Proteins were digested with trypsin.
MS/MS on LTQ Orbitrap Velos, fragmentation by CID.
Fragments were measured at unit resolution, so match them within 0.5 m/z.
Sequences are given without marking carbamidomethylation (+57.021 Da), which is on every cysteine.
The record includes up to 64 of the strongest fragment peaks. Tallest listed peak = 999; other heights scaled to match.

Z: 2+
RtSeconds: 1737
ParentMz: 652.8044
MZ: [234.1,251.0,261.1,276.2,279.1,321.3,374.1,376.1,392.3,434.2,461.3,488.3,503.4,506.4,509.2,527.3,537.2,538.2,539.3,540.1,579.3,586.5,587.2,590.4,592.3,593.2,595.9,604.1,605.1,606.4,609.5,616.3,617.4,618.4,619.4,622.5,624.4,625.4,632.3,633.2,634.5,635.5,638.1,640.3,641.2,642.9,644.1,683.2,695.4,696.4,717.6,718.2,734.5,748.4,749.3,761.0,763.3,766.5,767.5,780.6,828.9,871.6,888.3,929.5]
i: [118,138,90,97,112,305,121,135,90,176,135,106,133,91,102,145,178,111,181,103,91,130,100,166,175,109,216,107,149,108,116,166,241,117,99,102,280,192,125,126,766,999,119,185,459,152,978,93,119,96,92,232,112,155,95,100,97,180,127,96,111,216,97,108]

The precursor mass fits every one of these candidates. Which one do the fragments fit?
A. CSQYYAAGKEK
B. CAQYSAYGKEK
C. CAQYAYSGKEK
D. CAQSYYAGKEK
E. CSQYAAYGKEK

Answer E: CSQYAAYGKEK. Matched b and y ions per candidate: 7 for A, 6 for B, 4 for C, 5 for D and 9 for E.

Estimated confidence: 0.99
Interpreted peaks:
mz,ion
276.2,y2
376.1,b3
461.3,y4
539.3,b4
592.3,b5-H2O
624.4,y5
644.1,p-H2O 2+
695.4,y6
766.5,y7
929.5,y8